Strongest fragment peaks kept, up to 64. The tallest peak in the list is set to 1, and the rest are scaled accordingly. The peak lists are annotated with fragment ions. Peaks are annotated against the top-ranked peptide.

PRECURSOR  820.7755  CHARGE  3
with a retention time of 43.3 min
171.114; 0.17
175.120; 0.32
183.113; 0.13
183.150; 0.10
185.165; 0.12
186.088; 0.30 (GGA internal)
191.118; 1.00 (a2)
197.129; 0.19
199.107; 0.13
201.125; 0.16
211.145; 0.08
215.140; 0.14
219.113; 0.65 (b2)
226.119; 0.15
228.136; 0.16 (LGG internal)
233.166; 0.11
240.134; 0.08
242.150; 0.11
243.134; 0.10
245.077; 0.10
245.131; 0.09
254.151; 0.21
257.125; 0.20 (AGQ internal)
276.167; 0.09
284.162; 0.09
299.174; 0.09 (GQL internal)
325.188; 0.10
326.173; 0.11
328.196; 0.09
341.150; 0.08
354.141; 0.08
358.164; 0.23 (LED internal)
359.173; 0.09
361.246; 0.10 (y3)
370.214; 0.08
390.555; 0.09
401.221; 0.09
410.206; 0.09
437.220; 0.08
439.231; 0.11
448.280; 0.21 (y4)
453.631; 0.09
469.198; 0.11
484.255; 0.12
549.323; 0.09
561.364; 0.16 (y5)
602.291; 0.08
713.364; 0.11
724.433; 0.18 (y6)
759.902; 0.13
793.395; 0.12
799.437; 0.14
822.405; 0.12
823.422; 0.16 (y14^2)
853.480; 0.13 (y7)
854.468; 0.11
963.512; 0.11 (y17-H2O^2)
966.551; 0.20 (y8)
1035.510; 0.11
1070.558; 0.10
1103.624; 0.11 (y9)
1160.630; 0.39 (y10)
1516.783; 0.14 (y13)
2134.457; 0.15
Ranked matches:
- AFLGGAGQLEDLQGHLEYLSTLK (confidence 99%)
PTMs: none; Chemical formula: C111H174N28O35; Mass error: +14.2 ppm; Neutral mass: 2459.305 Da

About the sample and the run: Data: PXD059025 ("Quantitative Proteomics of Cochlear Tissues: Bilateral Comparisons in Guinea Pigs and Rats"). The study's record names Rattus norvegicus and Cavia porcellus. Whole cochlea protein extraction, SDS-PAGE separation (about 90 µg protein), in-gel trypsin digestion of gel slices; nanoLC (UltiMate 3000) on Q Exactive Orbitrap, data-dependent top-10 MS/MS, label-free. Conditions of this sample: run type: fraction series; material: cochlea (whole tissue); health: healthy; extract: SDS-PAGE in-gel trypsin digest; fraction: gel slice 3. The digestion used trypsin. Spectra from Q Exactive, fragmentation method HCD.